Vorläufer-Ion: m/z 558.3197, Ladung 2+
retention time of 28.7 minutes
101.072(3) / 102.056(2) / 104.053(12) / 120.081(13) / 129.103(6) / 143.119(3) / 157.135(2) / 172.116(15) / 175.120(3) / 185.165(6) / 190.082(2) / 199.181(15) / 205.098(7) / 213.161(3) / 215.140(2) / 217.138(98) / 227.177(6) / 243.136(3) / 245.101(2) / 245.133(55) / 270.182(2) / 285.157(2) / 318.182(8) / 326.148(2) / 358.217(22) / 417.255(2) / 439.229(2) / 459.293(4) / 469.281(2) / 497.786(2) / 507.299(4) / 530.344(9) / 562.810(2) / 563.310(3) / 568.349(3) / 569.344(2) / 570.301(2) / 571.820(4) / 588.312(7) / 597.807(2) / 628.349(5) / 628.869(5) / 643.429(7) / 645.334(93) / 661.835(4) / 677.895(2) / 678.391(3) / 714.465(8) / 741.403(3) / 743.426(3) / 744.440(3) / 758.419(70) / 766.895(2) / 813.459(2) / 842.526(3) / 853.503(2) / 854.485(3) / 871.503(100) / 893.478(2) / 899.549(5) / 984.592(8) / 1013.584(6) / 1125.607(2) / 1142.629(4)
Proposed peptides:
1) MILIGERING | almost certain
Chemical formula: C48H86N14O14S; Monoisotopic mass: 1114.6169 Da; Precursor mass error: +7.1 ppm; Matched intensity: 72%; Cleavages seen: 6 of 9; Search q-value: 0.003; Precursor neutral mass: 1114.625 Da; Peptide ends: one end was not made by the enzyme; Stretches of unproven order: E6-I8, N9-G10
Ion assignments:
- 102.056: imm E
- 104.053: imm M
- 190.082: y2
- 199.181: internal IL-CO
- 217.138: a2
- 227.177: internal IL
- 245.133: b2
- 285.157: y3-H2O
- 358.217: b3
- 570.301: y5-H2O
- 588.312: y5
- 645.334: y6
- 758.419: y7
- 854.485: y8-NH3
- 871.503: y8
- 984.592: y9

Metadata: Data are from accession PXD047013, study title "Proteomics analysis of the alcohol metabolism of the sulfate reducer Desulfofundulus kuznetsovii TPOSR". Taxon: Desulfofundulus sp. TPOSR. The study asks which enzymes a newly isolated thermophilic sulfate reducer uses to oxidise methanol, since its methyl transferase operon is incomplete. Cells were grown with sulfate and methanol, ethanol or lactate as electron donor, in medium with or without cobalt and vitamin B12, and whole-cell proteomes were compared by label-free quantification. Sample details: strain: TPOSR (DSM 110707); genome: GCF_011393055.1; material: cells; treatment: lactate (20 mM) as electron donor; time: mid-exponential phase. Peptides were generated by digestion with trypsin. The mass spectrometer used was Orbitrap Exploris 480, with HCD as the fragmentation method.